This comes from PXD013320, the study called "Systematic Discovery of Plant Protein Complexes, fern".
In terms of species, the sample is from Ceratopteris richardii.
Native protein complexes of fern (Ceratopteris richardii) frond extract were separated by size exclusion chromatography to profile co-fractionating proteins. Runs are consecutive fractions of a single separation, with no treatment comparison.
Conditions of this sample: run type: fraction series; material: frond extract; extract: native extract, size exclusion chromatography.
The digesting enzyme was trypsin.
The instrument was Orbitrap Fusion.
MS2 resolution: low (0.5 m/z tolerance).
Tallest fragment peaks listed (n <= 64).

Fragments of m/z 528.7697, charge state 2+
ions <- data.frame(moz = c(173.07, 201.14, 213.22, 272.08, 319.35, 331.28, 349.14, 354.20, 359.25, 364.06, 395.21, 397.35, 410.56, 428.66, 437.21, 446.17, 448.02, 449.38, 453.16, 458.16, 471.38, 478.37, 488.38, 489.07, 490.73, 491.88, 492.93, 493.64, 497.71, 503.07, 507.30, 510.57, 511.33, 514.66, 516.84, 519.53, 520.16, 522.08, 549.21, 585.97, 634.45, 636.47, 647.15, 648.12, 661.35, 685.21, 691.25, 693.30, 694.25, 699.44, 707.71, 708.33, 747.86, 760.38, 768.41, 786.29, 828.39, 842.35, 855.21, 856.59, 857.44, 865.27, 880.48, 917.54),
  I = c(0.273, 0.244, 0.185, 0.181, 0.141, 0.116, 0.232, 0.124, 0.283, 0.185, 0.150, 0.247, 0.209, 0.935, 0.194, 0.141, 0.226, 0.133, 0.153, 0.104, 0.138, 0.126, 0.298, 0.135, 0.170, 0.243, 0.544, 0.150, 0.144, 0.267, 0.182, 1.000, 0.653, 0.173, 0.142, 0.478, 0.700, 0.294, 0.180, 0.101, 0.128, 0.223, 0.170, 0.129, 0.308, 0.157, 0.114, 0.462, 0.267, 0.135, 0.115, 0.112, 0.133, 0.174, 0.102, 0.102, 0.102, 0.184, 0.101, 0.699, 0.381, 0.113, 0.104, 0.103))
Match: SLYGSTVSSR
Estimated probability: 99%
Mods: none
Molecular formula: C44H73N13O17
Matched intensity: 32%
Backbone bonds with an ion: 5 of 9
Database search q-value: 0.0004
Residues the ladder does not order: S1-L2, T6-V7, S8-R10
Peak annotations: 173.07 (a2), 201.14 (b2), 349.14 (y3), 364.06 (b3), 428.66 (y8++), 520.16 (precursor-H2O++), 549.21 (y5), 636.47 (y6), 693.30 (y7), 694.25 (y7 isotope), 708.33 (b7), 856.59 (y8), 857.44 (y8 isotope)